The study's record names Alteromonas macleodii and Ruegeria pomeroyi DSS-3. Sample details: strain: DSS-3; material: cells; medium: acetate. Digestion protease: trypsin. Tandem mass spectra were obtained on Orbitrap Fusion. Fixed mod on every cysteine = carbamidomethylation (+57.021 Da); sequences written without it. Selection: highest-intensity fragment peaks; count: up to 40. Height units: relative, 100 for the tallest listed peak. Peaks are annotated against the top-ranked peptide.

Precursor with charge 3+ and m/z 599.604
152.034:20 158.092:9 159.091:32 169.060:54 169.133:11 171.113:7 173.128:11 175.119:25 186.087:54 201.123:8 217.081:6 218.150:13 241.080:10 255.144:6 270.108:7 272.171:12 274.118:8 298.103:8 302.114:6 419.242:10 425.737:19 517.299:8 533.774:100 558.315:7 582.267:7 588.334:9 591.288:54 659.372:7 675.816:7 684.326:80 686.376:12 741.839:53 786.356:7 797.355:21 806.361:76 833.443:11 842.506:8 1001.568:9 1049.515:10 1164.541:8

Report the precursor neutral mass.
The value is 1795.790 Da, the product of (m/z − 1.00728) and 3.

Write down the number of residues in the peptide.
Length: 14 residues.

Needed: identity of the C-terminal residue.
Arginine (R)

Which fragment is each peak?
175.119,y1 +R
272.171,y2 +P
419.242,y3 +F
425.737,y6^2 +FQR
533.774,y8^2 +SE
591.288,y9^2 +D
684.326,y10^2 +W
741.839,y11^2 +D
806.361,y12^2 +E
186.087,b2 +GQ
255.144,y2-17
558.315,y4-17
686.376,y5-17
833.443,y6-17
1049.515,y8-17
1164.541,y9-17
675.816,y10-17^2
797.355,y12-18^2
169.060,b2-17
298.103,b3-17
158.092,a2
217.081,internal-SE
274.118,internal-DW-28
302.114,internal-DW
159.091,imm. W

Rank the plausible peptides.
GQEDWDSEFQRFPR
ID confidence: confident, 99%
Could also be: none

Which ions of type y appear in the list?
y1, y2, y3, y6, y8, y9, y10, y11 and y12.

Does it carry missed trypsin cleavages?
1: after R11.

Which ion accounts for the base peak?
It is y8^2 at m/z 533.774: the last 8 residues (SEFQRFPR), charge 2+.